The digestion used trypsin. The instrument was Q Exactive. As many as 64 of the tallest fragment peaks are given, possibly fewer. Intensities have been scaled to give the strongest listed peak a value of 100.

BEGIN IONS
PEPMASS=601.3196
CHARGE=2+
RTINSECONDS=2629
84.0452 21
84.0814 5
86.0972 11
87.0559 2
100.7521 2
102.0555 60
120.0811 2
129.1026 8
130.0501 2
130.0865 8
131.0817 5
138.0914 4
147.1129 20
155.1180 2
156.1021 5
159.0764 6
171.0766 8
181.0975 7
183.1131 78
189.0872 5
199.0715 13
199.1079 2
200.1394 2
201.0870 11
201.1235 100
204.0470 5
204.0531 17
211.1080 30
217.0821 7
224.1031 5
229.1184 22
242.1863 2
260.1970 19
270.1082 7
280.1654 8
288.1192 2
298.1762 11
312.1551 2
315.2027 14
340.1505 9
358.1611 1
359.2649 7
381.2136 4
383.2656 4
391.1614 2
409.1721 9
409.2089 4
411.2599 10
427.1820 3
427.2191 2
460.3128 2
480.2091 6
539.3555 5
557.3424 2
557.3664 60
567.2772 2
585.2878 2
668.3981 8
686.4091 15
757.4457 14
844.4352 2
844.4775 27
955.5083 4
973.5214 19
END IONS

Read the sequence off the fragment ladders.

Precursor neutral mass is 1200.625 Da (m/z 601.3196, charge state 2+).

The y ladder begins at 19.018 (water plus a proton) and is read from the C-terminus:
y1 147.1129: +128.0951 = K
y2 260.1970: +113.0841 = L/I
y3 359.2649: +99.0679 = V
y4 460.3128: +101.0479 = T
y5 557.3664: +97.0536 = P
y6 686.4091: +129.0427 = E
y7 757.4457: +71.0366 = A
y8 844.4775: +87.0318 = S
y9 973.5214: +129.0439 = E
Spacing between the final y ion and MH+: 228.11 = a gap, perhaps D + L/I, or E + V, or M + P

From the N-terminus, the b series, with one proton (1.007) as its origin:
b2 229.1184: +228.1111 = a gap, perhaps D + L/I, or E + V, or M + P
b3 358.1611: +129.0427 = E

Putting the steps together: {228.1111}ESAEPTVLK. This is not a full sequence. Each L may be isoleucine.

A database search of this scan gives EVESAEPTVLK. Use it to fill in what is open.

The gap of 228.1111 is EV, calculated 228.111.
The peptide's calculated mass is 1200.624 Da.

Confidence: very strong
Annotation:
E-H2O immonium	84.0452
K-NH3 immonium	84.0814
L/I immonium	86.0972
a(1)	102.0555
y(1)-H2O	129.1026
y(1)-NH3	130.0865
internal SA-CO	131.0817
y(1)	147.1129
internal SA	159.0764
internal PT-H2O	181.0975
internal ES-CO	189.0872
internal ES-H2O	199.0715
internal PT	199.1079
internal AE	201.0870
a(2)	201.1235
b(2)-H2O	211.1080
internal ES	217.0821
b(2)	229.1184
y(2)-H2O	242.1863
y(2)	260.1970
internal ESA-H2O	270.1082
internal PTV-H2O	280.1654
internal ESA	288.1192
internal PTV	298.1762
b(3)-H2O	340.1505
b(3)	358.1611
y(3)	359.2649
internal PTVL	411.2599
b(4)-H2O	427.1820
internal EPTV	427.2191
y(4)	460.3128
y(5)-H2O	539.3555
y(5)	557.3664
y(6)-H2O	668.3981
y(6)	686.4091
y(7)	757.4457
y(8)	844.4775
y(9)-H2O	955.5083
y(9)	973.5214